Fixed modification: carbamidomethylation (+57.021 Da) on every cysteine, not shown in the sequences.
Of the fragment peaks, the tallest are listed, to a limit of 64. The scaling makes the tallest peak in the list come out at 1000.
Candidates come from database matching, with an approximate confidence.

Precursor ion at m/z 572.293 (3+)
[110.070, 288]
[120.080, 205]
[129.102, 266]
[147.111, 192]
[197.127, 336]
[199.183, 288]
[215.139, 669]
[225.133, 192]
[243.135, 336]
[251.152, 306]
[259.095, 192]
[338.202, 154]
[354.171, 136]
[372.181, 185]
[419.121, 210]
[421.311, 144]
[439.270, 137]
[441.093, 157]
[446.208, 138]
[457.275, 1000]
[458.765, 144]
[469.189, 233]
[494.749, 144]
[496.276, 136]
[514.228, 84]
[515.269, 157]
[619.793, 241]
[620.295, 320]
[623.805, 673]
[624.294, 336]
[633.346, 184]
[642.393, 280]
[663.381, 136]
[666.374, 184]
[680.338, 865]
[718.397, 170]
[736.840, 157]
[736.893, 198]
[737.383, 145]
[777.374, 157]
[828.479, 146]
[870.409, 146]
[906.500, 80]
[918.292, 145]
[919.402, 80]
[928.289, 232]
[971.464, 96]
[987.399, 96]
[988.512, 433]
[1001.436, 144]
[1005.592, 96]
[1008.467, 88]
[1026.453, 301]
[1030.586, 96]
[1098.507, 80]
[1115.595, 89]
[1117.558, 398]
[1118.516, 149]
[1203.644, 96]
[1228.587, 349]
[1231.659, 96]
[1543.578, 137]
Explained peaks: 147.111: y1 +K | 457.275: y4 +PNV | 642.393: y6 +GK | 828.479: y7 +W | 988.512: y8 +C | 494.749: y8(2+) | 1117.558: y9 +E | 623.805: y10(2+) +E | 680.338: y11(2+) +L | 736.893: y12(2+) +L | 243.135: b2 +EL | 129.102: y1-H2O | 439.270: y4-H2O | 971.464: y8-NH3 | 1228.587: y10-H2O | 338.202: b3-H2O | 215.139: a2 | 259.095: internal EE | 419.121: internal EEC
Peptide call: ELLLEECWGKPNVK (99%)
Elemental formula: C77H123N19O23S
Share of listed intensity explained: 48%
Backbone bonds with an ion: 9 of 13
From protein: WAP four-disulfide core domain 11 (WFDC11, A0A2I3RFL4)
Residues whose order the peaks leave open: E1-L2, G9-K10, P11-V13

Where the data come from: Species in the dataset: Pan troglodytes and Pongo pygmaeus. The sample: material: seminal plasma. Digestion was done with trypsin. Mass spectrometer used: Orbitrap Fusion.